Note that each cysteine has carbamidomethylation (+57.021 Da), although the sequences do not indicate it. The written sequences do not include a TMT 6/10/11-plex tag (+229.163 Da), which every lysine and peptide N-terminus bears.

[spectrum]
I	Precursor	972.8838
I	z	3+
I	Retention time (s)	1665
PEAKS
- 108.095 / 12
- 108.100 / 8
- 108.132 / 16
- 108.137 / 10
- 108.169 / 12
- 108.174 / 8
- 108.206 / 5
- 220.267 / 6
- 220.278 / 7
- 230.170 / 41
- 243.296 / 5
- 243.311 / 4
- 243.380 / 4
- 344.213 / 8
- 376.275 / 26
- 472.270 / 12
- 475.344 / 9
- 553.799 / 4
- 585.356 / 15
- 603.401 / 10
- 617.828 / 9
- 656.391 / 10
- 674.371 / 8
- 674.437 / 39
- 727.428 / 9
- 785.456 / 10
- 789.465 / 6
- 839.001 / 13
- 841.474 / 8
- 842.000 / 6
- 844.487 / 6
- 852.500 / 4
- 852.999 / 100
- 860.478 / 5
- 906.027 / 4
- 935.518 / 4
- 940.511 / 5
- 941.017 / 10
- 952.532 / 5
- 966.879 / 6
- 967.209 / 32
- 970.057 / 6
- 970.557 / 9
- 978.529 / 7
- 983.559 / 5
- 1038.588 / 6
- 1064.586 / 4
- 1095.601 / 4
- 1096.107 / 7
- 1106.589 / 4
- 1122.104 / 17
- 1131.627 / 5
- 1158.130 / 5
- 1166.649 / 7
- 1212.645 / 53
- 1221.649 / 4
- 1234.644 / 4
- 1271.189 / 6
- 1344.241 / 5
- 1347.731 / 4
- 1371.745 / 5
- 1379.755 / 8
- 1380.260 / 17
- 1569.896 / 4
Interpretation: NQIAANHQQLKPYYDAGAVK
Match confidence: secure
Mods: only the fixed ones | Formula: C123[13C]12H213N32[15N]3O36 | Monoisotopic mass: 2915.6226 Da | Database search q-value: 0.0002 | Observed mass: 2915.630 Da | Residues whose order the peaks leave open: P12-Y13, G17-A18
Interpreted peaks:
  230.17 intact tag
  344.21 b1
  376.28 y1
  472.27 b2
  475.34 y2
  553.80 b8++
  585.36 b3
  603.40 y4
  617.83 b9++
  656.39 b4
  674.37 b10++
  674.44 y5
  727.43 b5
  785.46 y10++
  789.47 y6
  841.47 b6
  842.00 y11++
  844.49 b11-NH3++
  853.00 b11++
  906.03 y12++
  952.53 y7
  966.88 prec-H2O+++
  967.21 prec-NH3+++
  970.06 y13++
  970.56 y13++ M+1
  978.53 b7
  1038.59 y14++
  1064.59 b14++
  1095.60 y15++
  1096.11 y15++ M+1
  1106.59 b8
  1122.10 b15++
  1158.13 y17-NH3++
  1166.65 y17++
  1212.65 y9
  1221.65 b18++
  1234.64 b9
  1271.19 b19++
  1347.73 b10
  1569.90 y10

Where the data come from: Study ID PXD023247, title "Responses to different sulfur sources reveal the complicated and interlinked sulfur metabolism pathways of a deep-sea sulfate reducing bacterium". Material from Oceanidesulfovibrio marinus was analysed. Conditions of this sample: run type: fraction series; strain: CS1; material: cells. The digesting enzyme was trypsin. Precursors were fragmented using HCD; instrument: Q Exactive Plus.